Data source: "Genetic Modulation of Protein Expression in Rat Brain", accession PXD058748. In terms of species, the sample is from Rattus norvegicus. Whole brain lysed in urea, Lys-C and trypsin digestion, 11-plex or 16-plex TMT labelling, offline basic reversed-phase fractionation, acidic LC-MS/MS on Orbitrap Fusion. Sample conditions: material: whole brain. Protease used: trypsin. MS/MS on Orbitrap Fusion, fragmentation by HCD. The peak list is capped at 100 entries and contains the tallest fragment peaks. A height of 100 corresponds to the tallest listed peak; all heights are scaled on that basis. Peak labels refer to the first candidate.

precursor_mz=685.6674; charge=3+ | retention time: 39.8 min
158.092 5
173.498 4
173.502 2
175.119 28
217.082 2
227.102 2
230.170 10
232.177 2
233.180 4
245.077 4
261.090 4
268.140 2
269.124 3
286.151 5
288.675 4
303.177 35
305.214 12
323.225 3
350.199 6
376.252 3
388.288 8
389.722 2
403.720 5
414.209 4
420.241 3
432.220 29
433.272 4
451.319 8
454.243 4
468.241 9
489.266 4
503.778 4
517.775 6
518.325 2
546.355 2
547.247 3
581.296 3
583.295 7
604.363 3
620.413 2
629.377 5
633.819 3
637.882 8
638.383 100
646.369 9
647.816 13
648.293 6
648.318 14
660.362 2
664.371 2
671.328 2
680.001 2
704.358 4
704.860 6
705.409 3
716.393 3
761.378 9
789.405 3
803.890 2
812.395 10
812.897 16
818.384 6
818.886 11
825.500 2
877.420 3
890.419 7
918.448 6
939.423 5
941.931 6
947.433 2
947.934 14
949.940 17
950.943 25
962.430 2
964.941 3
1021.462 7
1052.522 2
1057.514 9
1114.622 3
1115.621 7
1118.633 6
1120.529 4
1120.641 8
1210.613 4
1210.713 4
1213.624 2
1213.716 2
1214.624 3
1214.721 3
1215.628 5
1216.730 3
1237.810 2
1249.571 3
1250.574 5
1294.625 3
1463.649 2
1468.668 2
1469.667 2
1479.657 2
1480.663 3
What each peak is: y1 (175.119) | y2 (303.177) | y3 (432.220) | y4 (547.247) | y5 (648.293) | y6 (761.378) | y7 (890.419) | y8 (1021.462) | y9 (1120.529) | y10 (1249.571) | y12 (1479.657) | y13²⁺ (818.384) | b1 (420.241) | b2²⁺ (288.675) | b4²⁺ (403.720) | b5²⁺ (468.241) | b6²⁺ (517.775) | b7²⁺ (583.295) | b8 (1294.625) | b8²⁺ (647.816) | b9²⁺ (704.358) | b11²⁺ (812.395) | y1-NH3 (158.092) | y2-NH3 (286.151) | y3-H2O (414.209) | b3-NH3 (660.362) | b4-NH3 (789.405) | b5-NH3 (918.448) | b11-NH3²⁺ (803.890) | prec-NH3³⁺ (680.001) | intact tag (305.214) | b8²⁺ M+1 (648.318) | b9²⁺ M+1 (704.860) | b11²⁺ M+1 (812.897) | y13²⁺ M+1 (818.886) | y12 M+1 (1480.663)
Peptide call: (tmtpro)-DRTEEVMELTDEQR
Confidence: 99%
PTMs: a TMTpro tag on the N-terminus
Formula: C77[13C]7H140N22[15N]2O33S
Calculated mass: 2053.9911 Da
Precursor error: -5.2 ppm
Explained intensity: 43%
Bonds covered: 12 of 13
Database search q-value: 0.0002
Measured neutral mass: 2053.980 Da
Residues the ladder does not order: T3-E4